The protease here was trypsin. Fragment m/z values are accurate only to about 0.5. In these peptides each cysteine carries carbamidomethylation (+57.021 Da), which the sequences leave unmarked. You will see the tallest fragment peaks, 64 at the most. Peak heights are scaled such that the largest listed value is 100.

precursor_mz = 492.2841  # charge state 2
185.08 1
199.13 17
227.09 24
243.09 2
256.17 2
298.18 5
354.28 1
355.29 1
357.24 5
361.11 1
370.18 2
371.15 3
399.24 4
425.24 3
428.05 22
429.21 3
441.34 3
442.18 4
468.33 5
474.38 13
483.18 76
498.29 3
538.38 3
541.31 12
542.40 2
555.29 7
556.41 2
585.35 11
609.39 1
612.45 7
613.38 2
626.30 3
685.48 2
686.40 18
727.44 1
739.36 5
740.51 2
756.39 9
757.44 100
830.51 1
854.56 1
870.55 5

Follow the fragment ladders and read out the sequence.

For the precursor at m/z 492.2841 in charge state 2+, the neutral mass is 982.554 Da.

y ions, from the C-terminus, starting at water plus a proton (19.018):
y ion 441.34: +422.32 = a gap, not read here
y ion 498.29: +56.95 = G
y ion 585.35: +87.06 = S
y ion 686.40: +101.05 = T
y ion 757.44: +71.04 = A
y ion 870.55: +113.11 = L/I
Subtract the last y ion from the whole peptide (MH+): 113.01 = L/I

Series: b; read from: N-terminus; start: a proton (1.007):
b2 227.09: +226.08 = a gap consistent with E + P, or L/I + L/I
b3 298.18: +71.09 = A
b4 399.24: +101.06 = T

Together the steps give LLATSG[gap 422.32], with each open stretch written as its mass. Mass does not tell L from I, so L stands for either.

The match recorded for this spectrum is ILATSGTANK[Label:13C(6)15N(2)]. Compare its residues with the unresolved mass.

The gap of 422.32 is TANK[Label:13C(6)15N(2)], calculated 422.237.
Calculated mass 982.554 Da; observed 982.554 Da.

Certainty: high
Fragment assignments:
441.34	y4
498.29	y5
585.35	y6
686.40	y7
757.44	y8
870.55	y9
227.09	b2
298.18	b3
399.24	b4
739.36	y8-H2O
468.33	b5-H2O
626.30	b7-H2O
199.13	a2
483.18	parent-H2O++
740.51	y8-H2O isotope